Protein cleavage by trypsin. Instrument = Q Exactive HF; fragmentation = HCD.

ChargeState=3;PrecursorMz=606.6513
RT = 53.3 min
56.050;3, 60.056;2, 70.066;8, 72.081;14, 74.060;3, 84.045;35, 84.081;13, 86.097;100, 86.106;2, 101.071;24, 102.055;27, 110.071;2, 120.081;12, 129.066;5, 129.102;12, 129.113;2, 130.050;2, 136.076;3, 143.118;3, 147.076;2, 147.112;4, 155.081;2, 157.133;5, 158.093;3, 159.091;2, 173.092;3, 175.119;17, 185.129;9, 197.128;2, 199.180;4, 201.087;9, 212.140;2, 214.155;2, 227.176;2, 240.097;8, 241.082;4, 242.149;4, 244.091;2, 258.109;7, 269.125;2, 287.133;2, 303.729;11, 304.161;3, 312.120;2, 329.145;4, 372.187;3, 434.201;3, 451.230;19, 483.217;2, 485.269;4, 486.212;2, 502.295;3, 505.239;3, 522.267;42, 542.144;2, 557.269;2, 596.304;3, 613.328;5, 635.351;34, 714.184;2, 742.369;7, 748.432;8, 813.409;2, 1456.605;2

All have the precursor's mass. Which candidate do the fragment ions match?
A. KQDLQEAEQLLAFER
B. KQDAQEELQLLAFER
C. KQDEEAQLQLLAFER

Which one? A, KQDLQEAEQLLAFER.

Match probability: 0.99
Fragment annotation: 175.119 [y1] | 304.161 [y2] | 451.230 [y3] | 522.267 [y4] | 635.351 [y5] | 748.432 [y6] | 372.187 [b3] | 485.269 [b4] | 613.328 [b5] | 742.369 [b6] | 813.409 [b7] | 158.093 [y1-NH3] | 287.133 [y2-NH3] | 434.201 [y3-NH3] | 505.239 [y4-NH3] | 120.081 [b2-H2O++] | 596.304 [b5-NH3] | 157.133 [LA-CO internal] | 173.092 [EA-CO internal] | 185.129 [LA internal] | 199.180 [LL-CO internal] | 201.087 [EA internal] | 214.155 [LQ-CO internal] | 227.176 [LL internal] | 240.097 [QE-H2O internal] | 242.149 [LQ internal] | 244.091 [QD internal] | 258.109 [QE internal] | 329.145 [QEA internal] | 84.045 [Imm-E-H2O] | 84.081 [Imm-K-NH3] | 86.097 [Imm-L/I] | 101.071 [Imm-Q] | 102.055 [Imm-E] | 129.113 [Imm-R]